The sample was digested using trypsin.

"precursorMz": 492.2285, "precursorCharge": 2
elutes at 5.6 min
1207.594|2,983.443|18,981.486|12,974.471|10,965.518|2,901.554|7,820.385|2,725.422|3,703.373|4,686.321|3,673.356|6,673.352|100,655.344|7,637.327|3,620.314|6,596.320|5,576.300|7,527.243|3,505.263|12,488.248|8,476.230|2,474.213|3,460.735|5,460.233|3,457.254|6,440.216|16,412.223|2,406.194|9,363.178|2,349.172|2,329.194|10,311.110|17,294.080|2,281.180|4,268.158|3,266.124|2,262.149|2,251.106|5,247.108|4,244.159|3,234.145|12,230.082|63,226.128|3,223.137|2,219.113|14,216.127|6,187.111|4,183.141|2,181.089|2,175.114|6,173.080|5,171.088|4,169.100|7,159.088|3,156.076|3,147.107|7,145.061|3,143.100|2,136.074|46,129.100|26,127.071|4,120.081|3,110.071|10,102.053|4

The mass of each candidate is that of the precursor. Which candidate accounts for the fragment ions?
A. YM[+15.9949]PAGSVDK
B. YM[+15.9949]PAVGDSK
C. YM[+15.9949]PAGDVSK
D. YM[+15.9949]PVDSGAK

YM[+15.9949]PAVGDSK, labeled B. How many b and y ions match? 5 for A, 8 for B, 6 for C and 4 for D.

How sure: 99%
Identified fragments:
m/z 673.352: y7
m/z 136.074: Y immonium
m/z 311.110: b2
m/z 440.216: int. PAVGD
m/z 234.145: y2
m/z 505.263: y5
m/z 406.194: y4
m/z 655.344: y7-18
m/z 576.300: y6
m/z 247.108: b2-64
m/z 460.233: parent-64^2+
m/z 527.243: int. PAVGDS
m/z 820.385: y8
m/z 349.172: y3